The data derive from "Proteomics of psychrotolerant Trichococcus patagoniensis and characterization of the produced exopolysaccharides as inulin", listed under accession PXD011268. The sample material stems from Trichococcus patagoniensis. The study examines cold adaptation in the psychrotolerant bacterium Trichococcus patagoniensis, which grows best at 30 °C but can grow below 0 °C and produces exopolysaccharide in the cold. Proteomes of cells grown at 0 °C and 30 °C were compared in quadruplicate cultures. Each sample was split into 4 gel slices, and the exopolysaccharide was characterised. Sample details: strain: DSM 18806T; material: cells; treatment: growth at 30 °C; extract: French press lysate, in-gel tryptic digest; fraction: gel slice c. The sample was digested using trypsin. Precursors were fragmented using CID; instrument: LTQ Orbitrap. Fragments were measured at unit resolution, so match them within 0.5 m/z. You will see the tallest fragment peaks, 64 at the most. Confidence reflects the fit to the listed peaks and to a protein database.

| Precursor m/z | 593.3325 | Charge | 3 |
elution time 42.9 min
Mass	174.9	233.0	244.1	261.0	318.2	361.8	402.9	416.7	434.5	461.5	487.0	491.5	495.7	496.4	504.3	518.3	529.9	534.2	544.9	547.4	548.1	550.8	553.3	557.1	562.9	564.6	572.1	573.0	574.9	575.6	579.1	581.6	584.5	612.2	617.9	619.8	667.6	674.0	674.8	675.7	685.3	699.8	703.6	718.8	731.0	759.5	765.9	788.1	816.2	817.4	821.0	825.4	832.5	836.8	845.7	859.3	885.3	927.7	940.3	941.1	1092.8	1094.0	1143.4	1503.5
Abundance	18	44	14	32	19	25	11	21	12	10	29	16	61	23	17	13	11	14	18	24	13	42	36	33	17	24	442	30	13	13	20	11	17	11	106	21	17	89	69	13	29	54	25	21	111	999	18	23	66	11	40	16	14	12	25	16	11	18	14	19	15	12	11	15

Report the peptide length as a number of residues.
16 residues long.

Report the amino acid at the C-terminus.
K (lysine).

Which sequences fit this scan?
M[Oxidation]LGLLEDASFPIKSLK
Est. probability: 99%
Other candidates: nothing close

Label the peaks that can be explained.
y6 685.3; y7²⁺ 416.7; y9²⁺ 495.7; y10²⁺ 553.3; y11²⁺ 617.9; y12²⁺ 674.0; y13²⁺ 731.0; y14²⁺ 759.5; b2 261.0; b7 788.1; b10²⁺ 547.4; a2 233.0

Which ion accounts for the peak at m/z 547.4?
For m/z 547.4, the assignment is b10²⁺: the first 10 residues (MLGLLEDASF), charge 2+.